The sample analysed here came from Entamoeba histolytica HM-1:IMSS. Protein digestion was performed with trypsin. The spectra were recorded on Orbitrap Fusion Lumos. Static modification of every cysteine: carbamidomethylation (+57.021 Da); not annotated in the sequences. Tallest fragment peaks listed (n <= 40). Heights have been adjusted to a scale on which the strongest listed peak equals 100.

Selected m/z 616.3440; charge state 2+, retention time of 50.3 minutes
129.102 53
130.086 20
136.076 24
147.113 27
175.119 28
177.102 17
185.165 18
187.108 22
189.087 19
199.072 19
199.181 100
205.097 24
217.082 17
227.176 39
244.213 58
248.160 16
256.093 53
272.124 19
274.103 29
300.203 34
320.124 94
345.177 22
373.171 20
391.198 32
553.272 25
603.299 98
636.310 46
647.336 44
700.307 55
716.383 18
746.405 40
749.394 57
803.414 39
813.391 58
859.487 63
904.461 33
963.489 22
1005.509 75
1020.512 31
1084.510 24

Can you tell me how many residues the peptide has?
11 residues long.

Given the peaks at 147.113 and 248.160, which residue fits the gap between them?
That is a gap of 101.047, so it matches threonine (T) (residue mass 101.048).

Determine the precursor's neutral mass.
The m/z less the proton mass (1.00728), all multiplied by 2, is 1230.673 Da.

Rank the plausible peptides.
1. LLTTSLPEETK 0.99

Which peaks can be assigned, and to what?
129.102 is y1-H2O, 130.086 is y1-NH3, 147.113 is y1, 199.181 is a2, 227.176 is b2, 248.160 is y2, 603.299 is y5, 716.383 is y6, 803.414 is y7, 904.461 is y8, 1005.509 is y9
Apparently also in the isolation window: FGDVIM(ox)NTYR [z=2] - 175.119 is y1, 205.097 is b2, 320.124 is b3, 553.272 is y4, 700.307 is y5, 813.391 is y6, 1084.510 is y9